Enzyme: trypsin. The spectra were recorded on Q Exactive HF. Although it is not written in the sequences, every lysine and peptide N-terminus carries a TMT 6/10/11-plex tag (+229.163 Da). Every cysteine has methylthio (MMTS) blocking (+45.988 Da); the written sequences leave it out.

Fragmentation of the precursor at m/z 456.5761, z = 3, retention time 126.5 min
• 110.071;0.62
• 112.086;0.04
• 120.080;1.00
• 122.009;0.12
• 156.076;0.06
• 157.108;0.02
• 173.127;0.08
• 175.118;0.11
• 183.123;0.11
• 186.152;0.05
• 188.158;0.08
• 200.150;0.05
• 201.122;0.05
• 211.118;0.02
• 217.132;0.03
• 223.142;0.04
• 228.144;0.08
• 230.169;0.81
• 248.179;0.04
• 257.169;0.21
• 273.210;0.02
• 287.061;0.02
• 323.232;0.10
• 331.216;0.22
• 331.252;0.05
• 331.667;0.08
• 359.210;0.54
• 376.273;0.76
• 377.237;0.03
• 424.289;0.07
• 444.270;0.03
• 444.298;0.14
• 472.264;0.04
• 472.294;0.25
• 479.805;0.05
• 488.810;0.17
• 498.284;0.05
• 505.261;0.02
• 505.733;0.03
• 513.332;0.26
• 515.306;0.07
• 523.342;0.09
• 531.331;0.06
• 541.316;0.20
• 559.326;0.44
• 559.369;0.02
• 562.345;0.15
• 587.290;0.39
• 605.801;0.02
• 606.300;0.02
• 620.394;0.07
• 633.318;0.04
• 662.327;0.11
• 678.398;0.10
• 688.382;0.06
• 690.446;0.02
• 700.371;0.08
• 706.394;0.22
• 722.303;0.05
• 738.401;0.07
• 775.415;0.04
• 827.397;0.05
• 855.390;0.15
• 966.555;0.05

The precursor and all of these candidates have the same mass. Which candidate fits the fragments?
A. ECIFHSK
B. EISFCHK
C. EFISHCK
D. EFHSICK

Option B.

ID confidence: 0.99
Fragment ions:
| m/z | ion |
|---|---|
| 110.071 | imm. H |
| 120.080 | imm. F |
| 173.127 | int IS-CO |
| 201.122 | int IS |
| 230.169 | intact tag |
| 257.169 | y2 2+ |
| 287.061 | int CH |
| 331.216 | a1 |
| 331.667 | y3 2+ |
| 359.210 | b1 |
| 376.273 | y1 |
| 444.298 | a2 |
| 472.294 | b2 |
| 505.261 | y6 2+ |
| 513.332 | y2 |
| 531.331 | a3 |
| 541.316 | b3-H2O |
| 559.326 | b3 |
| 662.327 | y3 |
| 678.398 | a4 |
| 688.382 | b4-H2O |
| 706.394 | b4 |
| 827.397 | a5 |
| 855.390 | b5 |